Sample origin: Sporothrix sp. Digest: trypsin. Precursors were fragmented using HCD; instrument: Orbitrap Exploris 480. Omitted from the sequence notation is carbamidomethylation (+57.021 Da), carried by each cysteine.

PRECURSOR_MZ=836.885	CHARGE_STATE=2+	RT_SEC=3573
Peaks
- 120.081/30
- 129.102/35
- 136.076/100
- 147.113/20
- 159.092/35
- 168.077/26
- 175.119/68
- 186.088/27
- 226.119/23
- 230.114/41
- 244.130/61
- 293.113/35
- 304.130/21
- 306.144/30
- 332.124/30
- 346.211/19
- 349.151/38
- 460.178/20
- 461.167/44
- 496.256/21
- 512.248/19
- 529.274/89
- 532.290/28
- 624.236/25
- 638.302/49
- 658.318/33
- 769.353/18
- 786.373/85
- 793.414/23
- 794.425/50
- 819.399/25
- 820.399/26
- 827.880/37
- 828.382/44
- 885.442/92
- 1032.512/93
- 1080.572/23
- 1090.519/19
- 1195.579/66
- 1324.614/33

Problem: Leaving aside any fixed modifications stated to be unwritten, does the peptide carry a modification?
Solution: No, there is none to report.

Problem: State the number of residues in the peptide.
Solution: Residue count: 13.

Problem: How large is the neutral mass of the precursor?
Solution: M = (m/z − 1.00728) × 2 = 1671.755 Da.

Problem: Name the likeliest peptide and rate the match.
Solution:
  QGYEYFVQEPQER: high

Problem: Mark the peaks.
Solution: 120.081: Imm-F, 136.076: Imm-Y, 168.077: b2-H2O, 175.119: y1, 186.088: b2, 226.119: int PQ, 293.113: int YE, 332.124: b3-NH3, 349.151: b3, 460.178: b4-H2O, 461.167: b4-NH3, 512.248: y4-NH3, 529.274: y4, 624.236: b5-NH3, 658.318: y5, 769.353: y6-NH3, 786.373: y6, 827.880: parent-H2O++, 828.382: parent-H2O++ 13C, 885.442: y7, 1032.512: y8, 1195.579: y9, 1324.614: y10

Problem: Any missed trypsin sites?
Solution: Zero missed sites.